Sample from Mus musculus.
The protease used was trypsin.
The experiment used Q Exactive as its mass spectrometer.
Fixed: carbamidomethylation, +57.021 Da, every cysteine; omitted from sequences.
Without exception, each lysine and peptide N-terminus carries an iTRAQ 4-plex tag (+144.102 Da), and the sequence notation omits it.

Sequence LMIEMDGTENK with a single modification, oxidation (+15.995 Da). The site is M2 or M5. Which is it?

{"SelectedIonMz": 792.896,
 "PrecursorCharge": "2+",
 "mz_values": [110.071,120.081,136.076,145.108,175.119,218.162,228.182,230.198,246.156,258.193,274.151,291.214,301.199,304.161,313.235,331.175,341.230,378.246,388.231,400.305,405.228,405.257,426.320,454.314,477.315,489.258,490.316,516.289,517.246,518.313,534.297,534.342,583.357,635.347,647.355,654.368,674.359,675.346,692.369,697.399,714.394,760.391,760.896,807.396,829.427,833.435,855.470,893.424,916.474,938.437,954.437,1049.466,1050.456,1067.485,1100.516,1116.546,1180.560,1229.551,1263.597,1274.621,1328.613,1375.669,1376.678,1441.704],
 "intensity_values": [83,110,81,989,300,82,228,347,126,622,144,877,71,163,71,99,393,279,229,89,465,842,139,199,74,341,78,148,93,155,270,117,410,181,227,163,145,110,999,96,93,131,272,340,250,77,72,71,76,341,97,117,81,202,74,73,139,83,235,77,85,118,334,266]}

M2, not M5, is consistent with b2 at 405.228, b4 at 647.355 and y7 at 938.437. The site turns out to be M2: LM[+15.9949]IEMDGTENK.

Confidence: high, 99%
Identified fragments: cleaved tag = 145.108, a1 = 230.198, b1 = 258.193, y1 = 291.214, b2-CH4SO = 341.230, y2-NH3 = 388.231, b2 = 405.228, y2 = 405.257, b3-CH4SO = 454.314, a3 = 490.316, y3-H2O = 516.289, b3 = 518.313, y3 = 534.297, b4-CH4SO = 583.357, y4 = 635.347, b4 = 647.355, y5-H2O = 674.359, y5-NH3 = 675.346, y5 = 692.369, b5-CH4SO = 714.394, b5-H2O = 760.391, precursor-CH4SO++ = 760.896, y6 = 807.396, b6-CH4SO = 829.427, b6 = 893.424, y7 = 938.437, y8-H2O = 1049.466, y8-NH3 = 1050.456, y8 = 1067.485, y9 = 1180.560, y10-CH4SO = 1263.597